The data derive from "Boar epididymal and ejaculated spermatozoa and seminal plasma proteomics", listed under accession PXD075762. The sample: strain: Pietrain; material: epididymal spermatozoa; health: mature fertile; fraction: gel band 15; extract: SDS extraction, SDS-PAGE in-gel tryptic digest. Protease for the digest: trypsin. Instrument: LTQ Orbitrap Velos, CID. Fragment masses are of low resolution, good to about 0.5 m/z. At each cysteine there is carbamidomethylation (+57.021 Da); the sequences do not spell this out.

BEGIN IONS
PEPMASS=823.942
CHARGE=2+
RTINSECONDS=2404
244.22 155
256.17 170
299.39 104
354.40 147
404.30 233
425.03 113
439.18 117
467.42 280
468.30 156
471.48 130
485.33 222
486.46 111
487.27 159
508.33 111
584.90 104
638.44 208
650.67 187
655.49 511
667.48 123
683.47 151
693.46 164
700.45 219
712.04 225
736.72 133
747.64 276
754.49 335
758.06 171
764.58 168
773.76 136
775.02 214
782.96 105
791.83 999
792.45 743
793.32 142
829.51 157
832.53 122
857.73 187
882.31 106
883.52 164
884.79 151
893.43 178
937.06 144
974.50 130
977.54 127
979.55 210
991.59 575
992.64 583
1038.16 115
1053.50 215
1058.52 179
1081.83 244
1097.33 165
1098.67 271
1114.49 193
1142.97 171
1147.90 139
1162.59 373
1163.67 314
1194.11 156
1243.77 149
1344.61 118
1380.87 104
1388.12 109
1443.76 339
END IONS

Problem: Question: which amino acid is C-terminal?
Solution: K = lysine.

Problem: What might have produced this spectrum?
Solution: KDQIGLVENM[Oxidation]VTVGK
Posterior probability: 99%

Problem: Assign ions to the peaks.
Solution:
244.22	b2
404.30	y4
485.33	b4
638.44	b6-NH3
655.49	b6
754.49	b7
764.58	y7
883.52	b8
893.43	y8
974.50	y9-H2O
979.55	b9-H2O
992.64	y9
1162.59	y11
1163.67	y11+i
1243.77	b11
1344.61	b12
1443.76	b13

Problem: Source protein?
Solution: Adenosine 5'-monophosphoramidase HINT3 (HINT3, A0A8D0JUM2), residues 101 to 115.

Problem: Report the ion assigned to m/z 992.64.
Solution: m/z 992.64 represents y9, namely the last 9 residues (VENMVTVGK), charge 1+.

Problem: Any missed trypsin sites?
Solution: Count: 1. Location: after K1.

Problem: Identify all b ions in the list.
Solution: b2, b4, b6, b7, b8, b11, b12 and b13.